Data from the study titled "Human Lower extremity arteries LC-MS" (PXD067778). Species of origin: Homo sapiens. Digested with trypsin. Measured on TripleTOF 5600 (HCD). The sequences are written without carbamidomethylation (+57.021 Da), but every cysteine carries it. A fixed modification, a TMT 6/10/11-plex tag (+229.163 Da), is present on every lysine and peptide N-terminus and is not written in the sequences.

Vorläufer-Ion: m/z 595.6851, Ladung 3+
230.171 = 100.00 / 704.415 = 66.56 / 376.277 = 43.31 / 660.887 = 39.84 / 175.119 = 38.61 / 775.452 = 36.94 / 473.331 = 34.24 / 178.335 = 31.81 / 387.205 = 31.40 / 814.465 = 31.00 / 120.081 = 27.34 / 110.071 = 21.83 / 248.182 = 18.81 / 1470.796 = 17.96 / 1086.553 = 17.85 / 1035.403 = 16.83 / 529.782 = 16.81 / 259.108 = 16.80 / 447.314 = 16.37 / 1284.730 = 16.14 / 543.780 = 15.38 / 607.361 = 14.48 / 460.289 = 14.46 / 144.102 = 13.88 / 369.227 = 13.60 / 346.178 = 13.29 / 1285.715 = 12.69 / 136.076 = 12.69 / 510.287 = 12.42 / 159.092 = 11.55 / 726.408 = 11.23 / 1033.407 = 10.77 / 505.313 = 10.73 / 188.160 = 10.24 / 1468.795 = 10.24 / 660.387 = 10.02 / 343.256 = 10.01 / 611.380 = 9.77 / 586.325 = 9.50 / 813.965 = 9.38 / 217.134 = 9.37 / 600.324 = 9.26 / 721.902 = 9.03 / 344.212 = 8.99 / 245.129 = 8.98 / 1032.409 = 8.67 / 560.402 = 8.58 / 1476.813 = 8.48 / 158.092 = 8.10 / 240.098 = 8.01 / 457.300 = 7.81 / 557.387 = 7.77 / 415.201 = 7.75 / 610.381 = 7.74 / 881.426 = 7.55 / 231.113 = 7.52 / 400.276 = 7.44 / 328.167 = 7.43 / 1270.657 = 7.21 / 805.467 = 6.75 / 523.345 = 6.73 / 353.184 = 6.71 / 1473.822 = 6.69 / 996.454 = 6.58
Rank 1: LGLQYMELIPK plus a sodium ion in place of a proton (+21.982 Da), site not determined
Est. probability: 0.40
Not ruled out: anything else 0.60
Neutral mass: 1784.033 Da
Assigned peaks: whole tag 230.171; y1 376.277; y2 473.331; b7 1086.553; Imm-Y 136.076; b1 343.256; y10++ 721.902; b2 400.276